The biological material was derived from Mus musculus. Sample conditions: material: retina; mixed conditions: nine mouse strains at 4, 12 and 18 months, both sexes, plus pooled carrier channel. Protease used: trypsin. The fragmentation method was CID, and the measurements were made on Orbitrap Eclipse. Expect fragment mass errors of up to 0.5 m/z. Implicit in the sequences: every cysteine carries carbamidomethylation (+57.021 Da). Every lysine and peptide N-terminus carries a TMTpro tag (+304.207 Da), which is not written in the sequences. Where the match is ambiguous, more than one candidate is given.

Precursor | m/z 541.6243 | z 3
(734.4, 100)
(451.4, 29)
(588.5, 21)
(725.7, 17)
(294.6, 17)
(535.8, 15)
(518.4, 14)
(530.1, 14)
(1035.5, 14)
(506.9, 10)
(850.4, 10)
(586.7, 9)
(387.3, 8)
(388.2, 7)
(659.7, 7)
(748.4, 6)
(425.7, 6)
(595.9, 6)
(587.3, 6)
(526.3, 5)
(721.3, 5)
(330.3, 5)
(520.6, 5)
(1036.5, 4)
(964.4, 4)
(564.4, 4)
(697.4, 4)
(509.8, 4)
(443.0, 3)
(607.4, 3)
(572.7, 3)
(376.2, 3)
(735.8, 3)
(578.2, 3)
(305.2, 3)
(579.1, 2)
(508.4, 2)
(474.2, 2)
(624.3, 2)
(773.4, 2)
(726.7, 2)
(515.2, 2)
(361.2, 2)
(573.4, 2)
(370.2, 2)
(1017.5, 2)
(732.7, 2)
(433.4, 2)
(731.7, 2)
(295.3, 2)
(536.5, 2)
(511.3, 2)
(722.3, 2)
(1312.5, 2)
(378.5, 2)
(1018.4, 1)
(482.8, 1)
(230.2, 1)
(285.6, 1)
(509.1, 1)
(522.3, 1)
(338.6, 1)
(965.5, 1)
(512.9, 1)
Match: ACANENAHK
Chance of being right: 99%
Modified residues: only the fixed ones
Elemental formula: C55[13C]14H113N17[15N]4O21S
Explained intensity: 38%
Backbone bonds with an ion: 7 of 8
Protein match: RNA-binding protein FXR1 (Fxr1, Q61584)
Position in protein: 140-148
Neutral mass: 1621.851 Da
Termini: one end was not made by the enzyme
Order taken from the database: C2-A3
Interpreted peaks: y2 2+ = 294.6, y3 2+ = 330.3, b4 2+ = 361.2, b1 = 376.2, y4 2+ = 387.3, b5 2+ = 425.7, y1 = 451.4, a2 = 508.4, b7 2+ = 518.4, b8 2+ = 586.7, y2 = 588.5, b3 = 607.4, y8 2+ = 624.3, b4 = 721.3, b4 13C = 722.3, y4 = 773.4, b5 = 850.4, b6 = 964.4, b6 13C = 965.5, b7 = 1035.5, b7 13C = 1036.5